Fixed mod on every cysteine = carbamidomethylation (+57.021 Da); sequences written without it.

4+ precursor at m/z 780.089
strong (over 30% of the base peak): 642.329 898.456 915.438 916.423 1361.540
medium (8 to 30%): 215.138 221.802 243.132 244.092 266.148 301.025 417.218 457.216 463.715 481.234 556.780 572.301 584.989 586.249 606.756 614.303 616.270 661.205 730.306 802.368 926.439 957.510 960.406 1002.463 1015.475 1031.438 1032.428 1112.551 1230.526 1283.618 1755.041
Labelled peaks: [(417.218, "y4"), (642.329, "y6"), (802.368, "y7"), (915.438, "y8"), (1002.463, "y9"), (457.216, "b4"), (730.306, "b7"), (916.423, "b9"), (1031.438, "b10"), (1230.526, "b12"), (606.756, "b12-H2O++"), (244.092, "int ADG")]
Putative IDs: {"RNADGSESVDQAMPGENGNWSLCPQNAGR": 0.90}
Formula: C124H193N43O48S2 | Calculated monoisotopic mass: 3116.3425 Da | Neutral mass: 3116.327 Da

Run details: The biological material was derived from Nitrospira moscoviensis. Recorded for this sample: run type: fraction series; strain: M-1; genome: NZ_CP011801.1; material: cells; medium: NOB mineral salts medium with nitrite; setting: membrane bioreactor, steady state; extract: soluble protein fraction, high pH reversed-phase fractionated; fraction: high pH fraction 4. The proteins had been digested by trypsin. Instrument = Q Exactive.